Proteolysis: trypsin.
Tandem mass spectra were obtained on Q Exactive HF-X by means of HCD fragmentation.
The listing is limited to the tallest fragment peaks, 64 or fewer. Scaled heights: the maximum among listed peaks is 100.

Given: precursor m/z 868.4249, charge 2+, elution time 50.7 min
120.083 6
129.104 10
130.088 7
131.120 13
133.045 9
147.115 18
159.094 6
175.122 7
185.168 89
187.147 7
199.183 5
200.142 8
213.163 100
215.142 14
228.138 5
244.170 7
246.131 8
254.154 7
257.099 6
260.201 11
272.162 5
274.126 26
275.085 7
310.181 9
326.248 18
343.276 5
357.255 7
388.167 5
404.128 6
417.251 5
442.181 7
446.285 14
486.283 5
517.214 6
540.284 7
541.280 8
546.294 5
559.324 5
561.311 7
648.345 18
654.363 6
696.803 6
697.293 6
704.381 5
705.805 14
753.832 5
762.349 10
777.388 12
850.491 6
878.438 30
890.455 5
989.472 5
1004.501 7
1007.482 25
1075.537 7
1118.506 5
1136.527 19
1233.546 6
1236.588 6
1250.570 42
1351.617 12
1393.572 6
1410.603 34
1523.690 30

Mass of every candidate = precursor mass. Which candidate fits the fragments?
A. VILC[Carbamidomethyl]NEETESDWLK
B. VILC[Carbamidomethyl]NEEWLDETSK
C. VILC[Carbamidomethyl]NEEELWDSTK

VILC[Carbamidomethyl]NEETESDWLK, option A. Matches (b and y ions) = 17 for A, 12 for B and 12 for C.

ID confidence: secure
Fragment ions:
m/z 129.104: y1-H2O
m/z 130.088: y1-NH3
m/z 133.045: imm. C(cam)
m/z 147.115: y1
m/z 159.094: imm. W
m/z 185.168: a2
m/z 213.163: b2
m/z 246.131: int(LC[Carbamidomethyl]-CO)
m/z 260.201: y2
m/z 274.126: int(LC[Carbamidomethyl])
m/z 275.085: int(C[Carbamidomethyl]N)
m/z 326.248: b3
m/z 404.128: int(C[Carbamidomethyl]NE)
m/z 446.285: y3
m/z 486.283: b4
m/z 517.214: int(LC[Carbamidomethyl]NE)
m/z 561.311: y4
m/z 648.345: y5
m/z 696.803: y11-H2O^2+
m/z 697.293: y11-NH3^2+
m/z 705.805: y11^2+
m/z 753.832: y12-NH3^2+
m/z 762.349: y12^2+
m/z 777.388: y6
m/z 878.438: y7
m/z 989.472: y8-H2O
m/z 1007.482: y8
m/z 1118.506: y9-H2O
m/z 1136.527: y9
m/z 1233.546: y10-NH3
m/z 1250.570: y10
m/z 1393.572: y11-NH3
m/z 1410.603: y11
m/z 1523.690: y12